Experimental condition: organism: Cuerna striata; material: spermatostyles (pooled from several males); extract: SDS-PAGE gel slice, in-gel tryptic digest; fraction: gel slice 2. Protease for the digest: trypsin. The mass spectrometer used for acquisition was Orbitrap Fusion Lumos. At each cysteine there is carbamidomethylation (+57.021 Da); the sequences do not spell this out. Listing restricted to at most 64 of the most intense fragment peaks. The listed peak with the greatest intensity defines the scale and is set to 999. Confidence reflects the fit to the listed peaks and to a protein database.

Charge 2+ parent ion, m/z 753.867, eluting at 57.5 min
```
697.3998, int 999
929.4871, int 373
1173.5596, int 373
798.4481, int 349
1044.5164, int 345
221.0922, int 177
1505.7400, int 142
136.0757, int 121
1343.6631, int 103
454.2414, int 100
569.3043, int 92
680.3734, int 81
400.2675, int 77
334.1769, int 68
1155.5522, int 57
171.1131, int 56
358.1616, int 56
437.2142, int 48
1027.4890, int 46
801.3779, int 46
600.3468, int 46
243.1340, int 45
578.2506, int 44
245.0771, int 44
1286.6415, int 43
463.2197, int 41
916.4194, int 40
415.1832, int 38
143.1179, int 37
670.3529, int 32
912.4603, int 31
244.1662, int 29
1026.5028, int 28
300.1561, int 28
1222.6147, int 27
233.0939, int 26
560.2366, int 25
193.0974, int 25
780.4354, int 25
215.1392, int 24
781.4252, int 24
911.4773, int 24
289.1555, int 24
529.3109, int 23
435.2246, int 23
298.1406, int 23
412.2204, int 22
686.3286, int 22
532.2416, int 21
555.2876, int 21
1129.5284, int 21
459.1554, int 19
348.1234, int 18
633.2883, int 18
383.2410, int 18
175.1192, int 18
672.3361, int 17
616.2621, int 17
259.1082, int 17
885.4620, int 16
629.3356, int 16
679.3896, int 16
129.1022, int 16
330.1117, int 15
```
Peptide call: YGLEDMTPAERPK (near certain)
Formula: C65H103N17O22S
Calculated mass: 1505.7184 Da
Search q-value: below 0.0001
Measured neutral mass: 1505.719 Da
Matched peaks:
129.10,y1-H2O
136.08,immonium Y
143.12,internal-GL-CO
171.11,internal-GL
193.10,a2
215.14,internal-LE-CO
221.09,b2
233.09,internal-MT
243.13,internal-LE
244.17,y2
245.08,internal-ED
298.14,internal-PAE
300.16,internal-GLE
330.11,internal-DMT-H2O
334.18,b3
348.12,internal-DMT
358.16,internal-LED
383.24,y3-NH3
400.27,y3
415.18,internal-GLED
435.22,a4
454.24,internal-PAER
463.22,b4
529.31,y4
560.24,b5-H2O
578.25,b5
600.35,y5
672.34,y12++
679.39,y6-H2O
680.37,y6-NH3
697.40,y6
780.44,y7-H2O
781.43,y7-NH3
798.45,y7
911.48,y8-H2O
912.46,y8-NH3
929.49,y8
1026.50,y9-H2O
1027.49,y9-NH3
1044.52,y9
1155.55,y10-H2O
1173.56,y10
1286.64,y11
1343.66,y12